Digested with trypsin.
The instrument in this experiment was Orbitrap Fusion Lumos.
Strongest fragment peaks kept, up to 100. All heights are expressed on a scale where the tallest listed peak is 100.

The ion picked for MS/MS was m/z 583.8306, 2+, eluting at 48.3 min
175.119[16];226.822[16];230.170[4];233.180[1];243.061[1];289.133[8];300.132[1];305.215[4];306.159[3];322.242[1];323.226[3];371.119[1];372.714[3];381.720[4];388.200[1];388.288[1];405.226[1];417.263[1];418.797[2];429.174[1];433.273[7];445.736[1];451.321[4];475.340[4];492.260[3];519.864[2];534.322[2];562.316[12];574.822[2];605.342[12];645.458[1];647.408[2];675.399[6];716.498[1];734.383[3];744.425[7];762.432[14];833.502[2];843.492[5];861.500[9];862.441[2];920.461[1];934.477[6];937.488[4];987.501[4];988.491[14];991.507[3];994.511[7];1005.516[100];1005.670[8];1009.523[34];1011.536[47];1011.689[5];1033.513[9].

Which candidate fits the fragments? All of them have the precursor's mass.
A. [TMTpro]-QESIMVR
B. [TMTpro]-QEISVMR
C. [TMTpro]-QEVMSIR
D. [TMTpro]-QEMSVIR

Candidate B. The b and y ion matches total 7 for A, 11 for B, 5 for C and 5 for D.

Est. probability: 99%
Labelled peaks: 175.119 y1+, 289.133 y2-NH3+, 305.215 cleaved tag, 306.159 y2+, 388.200 y3-NH3+, 405.226 y3+, 433.273 b1+, 492.260 y4+, 534.322 a2+, 562.316 b2+, 574.822 p-H2O++, 605.342 y5+, 647.408 a3+, 675.399 b3+, 734.383 y6+, 744.425 b4-H2O+, 762.432 b4+, 833.502 a5+, 843.492 b5-H2O+, 861.500 b5+